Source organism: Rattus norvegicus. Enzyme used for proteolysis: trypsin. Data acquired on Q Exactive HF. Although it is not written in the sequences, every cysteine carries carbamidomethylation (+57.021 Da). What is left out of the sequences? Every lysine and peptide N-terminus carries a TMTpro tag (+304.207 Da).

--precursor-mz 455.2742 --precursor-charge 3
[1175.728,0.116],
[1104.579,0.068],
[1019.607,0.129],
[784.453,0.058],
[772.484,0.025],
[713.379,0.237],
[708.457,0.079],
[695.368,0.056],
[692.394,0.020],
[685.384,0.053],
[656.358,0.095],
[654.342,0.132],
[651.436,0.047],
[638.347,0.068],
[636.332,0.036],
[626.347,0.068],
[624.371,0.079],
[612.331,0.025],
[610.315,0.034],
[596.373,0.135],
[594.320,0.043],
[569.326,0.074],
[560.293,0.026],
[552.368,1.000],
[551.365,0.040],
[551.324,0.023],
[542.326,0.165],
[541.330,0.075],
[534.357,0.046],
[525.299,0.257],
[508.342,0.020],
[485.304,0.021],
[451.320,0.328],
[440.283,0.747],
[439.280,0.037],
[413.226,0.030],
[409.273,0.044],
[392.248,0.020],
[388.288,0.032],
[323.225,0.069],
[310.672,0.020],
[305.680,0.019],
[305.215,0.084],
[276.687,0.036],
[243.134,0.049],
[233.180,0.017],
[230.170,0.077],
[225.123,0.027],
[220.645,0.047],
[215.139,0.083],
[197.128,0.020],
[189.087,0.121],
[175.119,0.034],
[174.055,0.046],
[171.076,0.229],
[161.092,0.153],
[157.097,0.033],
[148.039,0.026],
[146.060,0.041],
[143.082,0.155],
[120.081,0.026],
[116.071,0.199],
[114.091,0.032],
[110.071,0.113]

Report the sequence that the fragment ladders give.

The uncharged mass of the precursor at m/z 455.2742 (3+) is 1362.801 Da.

y ions: C-terminus first, starting mass water plus a proton (19.018):
y1 451.320: +432.302 = K(+304.21)
y2 552.368: +101.048 = T
y3 651.436: +99.068 = V
y4 708.457: +57.021 = G
Subtract the last y ion from the whole peptide (MH+): 655.35 = a stretch of undetermined residues

The b series is read from the N-terminus and starts from a proton (1.007):
b1 392.248: +391.241 = S with the terminal +304.21
b3 656.358: +264.110 = tentatively T + Y, order unknown
b4 713.379: +57.021 = G
From the last b ion up to MH+ less water: 632.42 = a stretch of undetermined residues

These steps get as far as S(264.110 Da)GVTK, leaving the gaps open.

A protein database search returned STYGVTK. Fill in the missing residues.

Gap 264.110 -> TY (264.111)
The peptide's calculated mass is 1362.800 Da.

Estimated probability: 99%
Fragment ions: 276.687 y2++ | 305.215 whole tag | 392.248 b1 | 451.320 y1 | 534.357 y2-H2O | 552.368 y2 | 638.347 b3-H2O | 651.436 y3 | 656.358 b3 | 685.384 a4 | 695.368 b4-H2O | 708.457 y4 | 713.379 b4